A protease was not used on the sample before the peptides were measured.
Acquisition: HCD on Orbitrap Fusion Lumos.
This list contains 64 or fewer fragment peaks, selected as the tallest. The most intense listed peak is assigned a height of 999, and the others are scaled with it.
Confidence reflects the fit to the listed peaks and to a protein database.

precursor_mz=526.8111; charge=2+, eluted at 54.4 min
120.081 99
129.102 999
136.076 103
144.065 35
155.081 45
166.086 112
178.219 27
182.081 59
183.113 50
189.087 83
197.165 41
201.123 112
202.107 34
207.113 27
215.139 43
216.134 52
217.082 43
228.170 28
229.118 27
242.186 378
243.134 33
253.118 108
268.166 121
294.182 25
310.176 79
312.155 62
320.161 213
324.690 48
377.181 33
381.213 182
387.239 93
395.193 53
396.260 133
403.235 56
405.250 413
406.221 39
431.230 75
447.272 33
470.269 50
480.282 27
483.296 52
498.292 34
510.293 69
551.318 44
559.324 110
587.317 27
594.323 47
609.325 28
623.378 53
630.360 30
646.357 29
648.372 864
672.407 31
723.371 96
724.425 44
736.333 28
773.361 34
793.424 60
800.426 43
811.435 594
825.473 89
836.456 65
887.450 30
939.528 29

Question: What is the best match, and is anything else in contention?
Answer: LKYPGIKSF
Posterior probability: 99%

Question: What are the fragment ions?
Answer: 120.081 immonium F, 136.076 immonium Y, 155.081 PG internal, 166.086 y1, 216.134 KS internal, 242.186 b2, 253.118 y2, 268.166 PGI internal, 324.690 y6^2, 381.213 y3, 387.239 b3-H2O, 396.260 PGIK internal, 405.250 b3, 406.221 y7^2, 431.230 YPGI internal, 470.269 y8^2, 483.296 PGIKS internal, 551.318 y5, 559.324 b5, 630.360 y6-H2O, 648.372 y6, 672.407 b6, 793.424 y7-H2O, 811.435 y7, 939.528 y8
Likely also present: EVTTLTVKY (2+), giving 182.081 y1, 229.118 b2, 310.176 y2, 510.293 y4, 623.378 y5, 724.425 y6, 825.473 y7